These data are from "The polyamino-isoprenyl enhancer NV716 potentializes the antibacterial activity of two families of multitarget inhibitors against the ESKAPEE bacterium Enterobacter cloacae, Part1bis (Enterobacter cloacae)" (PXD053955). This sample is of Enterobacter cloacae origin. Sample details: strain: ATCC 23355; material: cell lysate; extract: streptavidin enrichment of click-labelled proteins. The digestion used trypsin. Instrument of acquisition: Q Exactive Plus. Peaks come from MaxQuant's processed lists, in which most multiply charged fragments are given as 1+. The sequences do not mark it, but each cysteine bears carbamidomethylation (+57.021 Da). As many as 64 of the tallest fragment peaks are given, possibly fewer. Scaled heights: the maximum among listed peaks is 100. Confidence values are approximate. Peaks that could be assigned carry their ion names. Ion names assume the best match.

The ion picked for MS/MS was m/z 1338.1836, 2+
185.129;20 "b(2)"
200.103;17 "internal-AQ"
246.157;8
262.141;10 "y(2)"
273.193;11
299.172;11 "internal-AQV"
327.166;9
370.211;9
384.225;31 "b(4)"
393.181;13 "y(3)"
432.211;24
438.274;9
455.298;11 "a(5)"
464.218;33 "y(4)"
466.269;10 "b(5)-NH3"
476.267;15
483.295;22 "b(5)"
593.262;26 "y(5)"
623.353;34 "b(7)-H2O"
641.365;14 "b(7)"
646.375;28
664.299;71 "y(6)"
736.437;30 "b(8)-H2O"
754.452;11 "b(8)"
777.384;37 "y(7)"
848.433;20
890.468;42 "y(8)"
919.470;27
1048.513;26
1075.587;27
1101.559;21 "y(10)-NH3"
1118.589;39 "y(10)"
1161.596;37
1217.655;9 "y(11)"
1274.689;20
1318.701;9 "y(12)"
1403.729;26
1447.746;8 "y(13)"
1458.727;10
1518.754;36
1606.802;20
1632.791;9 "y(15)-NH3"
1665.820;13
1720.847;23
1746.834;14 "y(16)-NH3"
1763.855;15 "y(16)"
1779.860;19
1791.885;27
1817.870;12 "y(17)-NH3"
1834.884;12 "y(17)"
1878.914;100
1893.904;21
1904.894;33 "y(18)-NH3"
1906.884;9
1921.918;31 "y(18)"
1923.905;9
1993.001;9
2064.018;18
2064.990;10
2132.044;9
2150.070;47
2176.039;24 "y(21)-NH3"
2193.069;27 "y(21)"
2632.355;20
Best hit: AIAQVGTISANSDETVGK[Carbamyl]LIAEAMDK
Probability: 90%
Formula: C112H191N31O42S
Theoretical neutral mass: 2674.3484 Da
Precursor mass error: +1.6 ppm
Matched intensity: 50%
Bonds covered: 18 of 25
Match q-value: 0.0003
Precursor neutral mass: 2674.353 Da
Residues whose order the peaks leave open: A1-I2, A3-Q4, G6-T7, N11-D13, G17-K18, D25-K26